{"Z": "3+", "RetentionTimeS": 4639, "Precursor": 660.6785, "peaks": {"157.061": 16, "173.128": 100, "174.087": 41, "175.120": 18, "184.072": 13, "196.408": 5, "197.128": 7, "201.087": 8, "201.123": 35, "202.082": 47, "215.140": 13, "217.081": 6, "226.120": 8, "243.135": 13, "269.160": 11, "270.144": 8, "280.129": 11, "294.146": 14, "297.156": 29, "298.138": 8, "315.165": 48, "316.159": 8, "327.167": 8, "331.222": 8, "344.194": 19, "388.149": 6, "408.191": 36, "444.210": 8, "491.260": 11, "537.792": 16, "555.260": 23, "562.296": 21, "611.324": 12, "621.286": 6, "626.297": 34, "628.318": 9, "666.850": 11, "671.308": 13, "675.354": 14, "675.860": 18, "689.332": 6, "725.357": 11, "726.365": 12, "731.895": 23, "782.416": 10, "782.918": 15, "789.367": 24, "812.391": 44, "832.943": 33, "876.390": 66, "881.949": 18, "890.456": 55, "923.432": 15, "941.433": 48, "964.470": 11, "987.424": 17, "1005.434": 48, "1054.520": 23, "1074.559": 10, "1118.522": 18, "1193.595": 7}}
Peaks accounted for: 175.120 -> y1 +R | 331.222 -> y2 +R | 1074.559 -> y8 | 537.792 -> y8++ | 611.324 -> y9++ +F | 675.354 -> y10++ +Q | 731.895 -> y11++ +L | 782.416 -> y12++ +T | 832.943 -> y13++ +T | 890.456 -> y14++ +D | 201.123 -> b2 +SL | 881.949 -> y14-NH3++ | 298.138 -> b3-H2O | 173.128 -> a2 | 675.860 -> y10++ isotope | 782.918 -> y12++ isotope
Sequence: SLDTTLQFPYKEPERR (0.99)
Chemical formula: C88H138N24O28 | Calculated monoisotopic mass: 1979.0112 Da | Backbone bonds with an ion: 9 of 15 | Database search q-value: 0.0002 | Measured neutral mass: 1979.014 Da
Likely also present: NSLESYAFNM(ox)K (2+), giving 202.082 -> b2 | 315.165 -> b3 | 408.191 -> y3 | 444.210 -> b4 | 555.260 -> y4 | 626.297 -> y5 | 789.367 -> y6 | 876.390 -> y7 | 1005.434 -> y8 | 1118.522 -> y9

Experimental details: The sample is from Mus musculus. The enzyme used for digestion was trypsin. How were the spectra acquired? On Orbitrap Exploris 480, using HCD.